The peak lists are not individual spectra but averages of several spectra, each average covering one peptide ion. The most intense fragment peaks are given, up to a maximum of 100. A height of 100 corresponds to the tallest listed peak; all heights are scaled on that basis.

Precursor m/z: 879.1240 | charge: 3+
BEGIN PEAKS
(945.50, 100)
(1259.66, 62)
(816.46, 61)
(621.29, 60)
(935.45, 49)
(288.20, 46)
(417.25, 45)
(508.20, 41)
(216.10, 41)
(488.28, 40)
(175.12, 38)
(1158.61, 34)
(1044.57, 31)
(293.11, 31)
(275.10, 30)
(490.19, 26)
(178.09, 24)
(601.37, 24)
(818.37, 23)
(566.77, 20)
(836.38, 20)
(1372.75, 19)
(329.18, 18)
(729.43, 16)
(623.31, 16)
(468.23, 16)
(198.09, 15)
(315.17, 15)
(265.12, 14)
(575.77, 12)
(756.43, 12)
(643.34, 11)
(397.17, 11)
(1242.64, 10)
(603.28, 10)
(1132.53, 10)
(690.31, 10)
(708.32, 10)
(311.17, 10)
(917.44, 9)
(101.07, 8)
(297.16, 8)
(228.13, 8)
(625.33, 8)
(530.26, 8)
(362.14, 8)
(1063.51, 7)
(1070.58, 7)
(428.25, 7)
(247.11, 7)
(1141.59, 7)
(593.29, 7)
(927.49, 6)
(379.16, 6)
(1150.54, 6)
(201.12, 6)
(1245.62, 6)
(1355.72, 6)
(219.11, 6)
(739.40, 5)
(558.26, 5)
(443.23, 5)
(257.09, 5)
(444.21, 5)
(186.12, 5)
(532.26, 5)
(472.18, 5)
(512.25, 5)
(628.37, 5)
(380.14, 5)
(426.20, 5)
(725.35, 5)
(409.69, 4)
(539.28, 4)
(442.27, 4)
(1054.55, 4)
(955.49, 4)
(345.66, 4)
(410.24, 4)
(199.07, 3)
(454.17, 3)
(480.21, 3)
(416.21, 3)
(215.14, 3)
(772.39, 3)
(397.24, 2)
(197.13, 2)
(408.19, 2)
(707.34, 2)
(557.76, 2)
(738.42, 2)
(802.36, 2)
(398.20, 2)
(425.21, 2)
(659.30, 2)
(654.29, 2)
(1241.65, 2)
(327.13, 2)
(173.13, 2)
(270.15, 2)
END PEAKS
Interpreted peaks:
* 175.12 = y_1+
* 288.20 = y_2+
* 417.25 = y_3+
* 488.28 = y_4+
* 601.37 = y_5+
* 729.43 = y_6+
* 816.46 = y_7+
* 945.50 = y_8+
* 1044.57 = y_9+
* 1158.61 = y_10+
* 1259.66 = y_11+
* 1372.75 = y_12+
* 293.11 = b_2+
* 380.14 = b_3+
* 508.20 = b_4+
* 621.29 = b_5+
* 708.32 = b_6+
* 836.38 = b_7+
* 935.45 = b_8+
* 1063.51 = b_9+
* 1150.54 = b_10+
* 927.49 = y_8-H2O+
* 1141.59 = y_10-NH3+
* 1241.65 = y_11-H2O+
* 1242.64 = y_11-NH3+
* 1355.72 = y_12-NH3+
* 275.10 = b_2-H2O+
* 362.14 = b_3-H2O+
* 490.19 = b_4-H2O+
* 603.28 = b_5-H2O+
* 690.31 = b_6-H2O+
* 818.37 = b_7-H2O+
* 917.44 = b_8-H2O+
* 1132.53 = b_10-H2O+
* 1245.62 = b_11-H2O+
* 178.09 = a_1+
* 265.12 = a_2+
* 480.21 = a_4+
* 593.29 = a_5+
* 173.13 = LS-CO internal
* 197.13 = IT-H2O internal
* 198.09 = SQ-H2O internal
* 201.12 = LS internal
* 215.14 = IT internal
* 216.10 = SQ internal
* 228.13 = QV internal
* 297.16 = SQV-H2O internal
* 311.17 = SQL-H2O internal
* 315.17 = SQV internal
* 329.18 = SQL internal
* 416.21 = SSQL internal
* 428.25 = LSQV internal
* 442.27 = QSLI internal
* 443.23 = SQVQ internal
* 444.21 = TNVE internal
* 101.07 = imm(Q)
Call: [Acetyl]-YSSQLSQVQSLITNVESQLAEIR (firm)
Explained intensity: 82%; Cleavages seen: 21 of 22

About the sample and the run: The sample was obtained from Homo sapiens. These are HCD spectra.